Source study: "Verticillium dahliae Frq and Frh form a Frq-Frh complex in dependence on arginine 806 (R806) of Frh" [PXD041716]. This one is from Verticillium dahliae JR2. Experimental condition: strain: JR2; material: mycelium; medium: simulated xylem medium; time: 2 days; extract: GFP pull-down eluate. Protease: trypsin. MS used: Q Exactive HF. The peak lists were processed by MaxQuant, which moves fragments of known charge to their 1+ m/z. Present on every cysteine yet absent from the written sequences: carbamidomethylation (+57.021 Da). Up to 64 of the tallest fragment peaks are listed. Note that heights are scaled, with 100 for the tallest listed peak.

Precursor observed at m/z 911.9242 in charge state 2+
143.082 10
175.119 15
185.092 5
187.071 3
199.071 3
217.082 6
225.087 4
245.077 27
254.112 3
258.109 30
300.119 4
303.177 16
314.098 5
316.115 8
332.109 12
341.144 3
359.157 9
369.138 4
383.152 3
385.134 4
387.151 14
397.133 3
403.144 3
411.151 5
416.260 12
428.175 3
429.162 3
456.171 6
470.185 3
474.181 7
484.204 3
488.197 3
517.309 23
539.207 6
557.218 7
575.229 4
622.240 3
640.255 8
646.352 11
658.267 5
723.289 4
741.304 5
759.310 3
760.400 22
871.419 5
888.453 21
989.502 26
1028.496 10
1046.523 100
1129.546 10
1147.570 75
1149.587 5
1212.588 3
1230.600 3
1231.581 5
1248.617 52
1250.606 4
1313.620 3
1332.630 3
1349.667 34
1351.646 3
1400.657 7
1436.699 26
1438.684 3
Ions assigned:
ion	m/z
y1 +R	175.119
y2 +Q	303.177
y3 +L	416.260
y4 +T	517.309
y5 +E	646.352
y6 +N	760.400
y7 +Q	888.453
y8 +T	989.502
y9 +G	1046.523
y10 +T	1147.570
y11 +T	1248.617
y12 +T	1349.667
y13 +S	1436.699
b2 +AA	143.082
b3 +D	258.109
b4 +E	387.151
b5 +S	474.181
b6 +T	575.229
y7-NH3	871.419
y11-H2O	1230.600
y11-NH3	1231.581
y12-NH3	1332.630
b4-H2O	369.138
b5-H2O	456.171
b6-H2O	557.218
b7-H2O	658.267
b8-H2O	759.310
a4	359.157
AD internal	187.071
ES-H2O internal	199.071
ES internal	217.082
DE internal	245.077
DES-H2O internal	314.098
ADE internal	316.115
DES internal	332.109
ADES internal	403.144
Likeliest peptide: AADESTTTGTQNETLQR 99%
PTMs: none; Molecular formula: C71H119N23O33; Error: -0.1 ppm; Intensity explained: 84%; Cleavages seen: 15 of 16; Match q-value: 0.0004